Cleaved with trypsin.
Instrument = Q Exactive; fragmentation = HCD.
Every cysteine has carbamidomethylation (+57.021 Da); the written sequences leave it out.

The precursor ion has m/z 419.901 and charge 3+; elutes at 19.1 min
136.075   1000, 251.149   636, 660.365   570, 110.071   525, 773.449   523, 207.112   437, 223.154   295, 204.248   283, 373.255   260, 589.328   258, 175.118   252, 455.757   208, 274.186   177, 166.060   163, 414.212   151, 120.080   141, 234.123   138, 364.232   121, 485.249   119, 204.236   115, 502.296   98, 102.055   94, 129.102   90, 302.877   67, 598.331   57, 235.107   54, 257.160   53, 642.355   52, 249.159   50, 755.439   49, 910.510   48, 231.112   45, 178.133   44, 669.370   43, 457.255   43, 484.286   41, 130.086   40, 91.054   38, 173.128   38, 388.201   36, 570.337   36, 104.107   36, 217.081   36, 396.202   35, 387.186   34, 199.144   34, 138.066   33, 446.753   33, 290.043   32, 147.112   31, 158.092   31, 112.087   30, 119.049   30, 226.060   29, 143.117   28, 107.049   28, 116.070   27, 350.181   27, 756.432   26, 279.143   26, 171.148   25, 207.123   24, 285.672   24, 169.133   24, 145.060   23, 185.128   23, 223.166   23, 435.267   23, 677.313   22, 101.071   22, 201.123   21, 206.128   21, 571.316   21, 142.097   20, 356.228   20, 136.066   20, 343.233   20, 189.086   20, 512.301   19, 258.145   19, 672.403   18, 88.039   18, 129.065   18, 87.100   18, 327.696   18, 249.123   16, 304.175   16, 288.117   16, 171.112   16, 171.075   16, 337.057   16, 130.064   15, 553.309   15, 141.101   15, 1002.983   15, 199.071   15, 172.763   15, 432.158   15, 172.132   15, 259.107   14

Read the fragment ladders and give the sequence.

The precursor at m/z 419.901, charge 3+, has a neutral mass of 1256.681 Da.

Series: y; read from: C-terminus; start: water plus a proton (19.018):
y1 175.118: +156.100 = R
y2 274.186: +99.068 = V
y3 373.255: +99.069 = V
y4 502.296: +129.041 = E
y5 589.328: +87.032 = S
y6 660.365: +71.037 = A
y7 773.449: +113.084 = L/I
y8 910.510: +137.061 = H
Between the last y ion and the whole peptide (MH+): 347.18 = an open gap

Here is the b series, read from the N-terminus and starting from a proton (1.007):
b2 235.107: +234.100 = possibly A + Y, or F + S, or H + P (order not shown)
b4 485.249: +250.142 = possibly H + L/I (order not shown)
b5 598.331: +113.082 = L/I
b6 669.370: +71.039 = A

Given the precursor mass, the b ion at 235.107 and the y ion at 910.510 break bonds that are 113.08 apart: L/I

These singly charged ions give only part of the sequence: [gap 234.100]LHLASEVVR. L stands for leucine or isoleucine, which have the same mass.

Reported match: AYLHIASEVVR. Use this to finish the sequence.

AY accounts for the 234.100 gap (calc. 234.100).
Its calculated mass is 1256.688 Da, and the precursor gives 1256.681.

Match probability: 99%
Peak assignments:
| m/z | ion |
|---|---|
| 102.06 | imm(E) |
| 110.07 | imm(H) |
| 112.09 | imm(R-NH3) |
| 136.08 | imm(Y) |
| 158.09 | y1-NH3 |
| 171.15 | int VV-CO |
| 175.12 | y1 |
| 185.13 | int IA |
| 189.09 | int SE-CO |
| 199.07 | int SE-H2O |
| 199.14 | int VV |
| 207.11 | a2 |
| 217.08 | int SE |
| 223.15 | int LH-CO |
| 234.12 | b4-H2O 2+ |
| 235.11 | b2 |
| 251.15 | int LH |
| 257.16 | y2-NH3 |
| 274.19 | y2 |
| 288.12 | int ASE |
| 304.18 | y8 3+ |
| 356.23 | y3-NH3 |
| 364.23 | int LHI |
| 373.26 | y3 |
| 387.19 | int ASEV |
| 414.21 | int YLH |
| 435.27 | int LHIA |
| 446.75 | y8-H2O 2+ |
| 455.76 | y8 2+ |
| 457.26 | a4 |
| 484.29 | y4-H2O |
| 485.25 | b4 |
| 502.30 | y4 |
| 512.30 | y9 2+ |
| 570.34 | a5 |
| 571.32 | y5-H2O |
| 589.33 | y5 |
| 598.33 | b5 |
| 642.36 | y6-H2O |
| 660.37 | y6 |
| 669.37 | b6 |
| 755.44 | y7-H2O |
| 773.45 | y7 |
| 910.51 | y8 |